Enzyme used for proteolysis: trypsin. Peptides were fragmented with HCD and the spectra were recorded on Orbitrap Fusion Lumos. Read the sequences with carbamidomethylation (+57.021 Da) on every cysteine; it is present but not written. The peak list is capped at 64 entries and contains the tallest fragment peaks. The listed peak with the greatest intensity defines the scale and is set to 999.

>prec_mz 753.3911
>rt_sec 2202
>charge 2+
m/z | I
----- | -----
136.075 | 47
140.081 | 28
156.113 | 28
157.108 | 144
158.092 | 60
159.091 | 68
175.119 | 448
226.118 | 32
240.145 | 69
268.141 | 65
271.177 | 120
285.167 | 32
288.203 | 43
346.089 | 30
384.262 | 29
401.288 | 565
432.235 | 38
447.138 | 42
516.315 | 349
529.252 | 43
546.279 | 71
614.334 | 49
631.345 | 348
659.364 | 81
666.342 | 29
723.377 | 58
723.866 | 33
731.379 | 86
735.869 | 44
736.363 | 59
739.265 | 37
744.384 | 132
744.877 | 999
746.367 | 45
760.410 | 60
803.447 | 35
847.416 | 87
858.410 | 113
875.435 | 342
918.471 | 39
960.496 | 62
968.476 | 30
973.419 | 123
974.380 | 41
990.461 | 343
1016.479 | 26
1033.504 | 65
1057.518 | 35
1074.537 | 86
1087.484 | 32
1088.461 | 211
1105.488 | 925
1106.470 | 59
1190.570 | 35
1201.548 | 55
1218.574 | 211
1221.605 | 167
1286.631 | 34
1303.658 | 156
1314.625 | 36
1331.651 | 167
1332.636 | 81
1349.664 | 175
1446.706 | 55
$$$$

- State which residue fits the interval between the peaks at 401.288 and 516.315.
  The spacing of 115.027 matches aspartate (D), whose residue mass is 115.027.

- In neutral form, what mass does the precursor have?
  Subtract 1.00728 from the m/z and multiply the result by 2: 1504.768 Da.

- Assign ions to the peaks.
  157.108,y1-H2O
158.092,y1-NH3
175.119,y1
268.141,b2-NH3
271.177,y2-NH3
285.167,b2
288.203,y2
346.089,int(DDD)
384.262,y3-NH3
401.288,y3
432.235,b3
447.138,int(TDDD)
516.315,y4
529.252,b4-NH3
546.279,b4
631.345,y5
659.364,b5
666.342,b11²⁺
744.384,prec-H2O²⁺
744.877,prec-NH3²⁺
746.367,y6
760.410,b6
847.416,y7
858.410,b7-NH3
875.435,b7
960.496,y8
990.461,b8
1057.518,y9-NH3
1074.537,y9
1087.484,b9-H2O
1088.461,b9-NH3
1105.488,b9
1201.548,b10-NH3
1218.574,b10
1221.605,y10
1303.658,a11
1314.625,b11-NH3
1331.651,b11
1332.636,y11-NH3
1349.664,y11

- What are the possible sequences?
  1) RQFNLTDDDLLR, probability 0.99

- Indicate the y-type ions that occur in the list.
  y1, y2, y3, y4, y5, y6, y7, y8, y9, y10 and y11.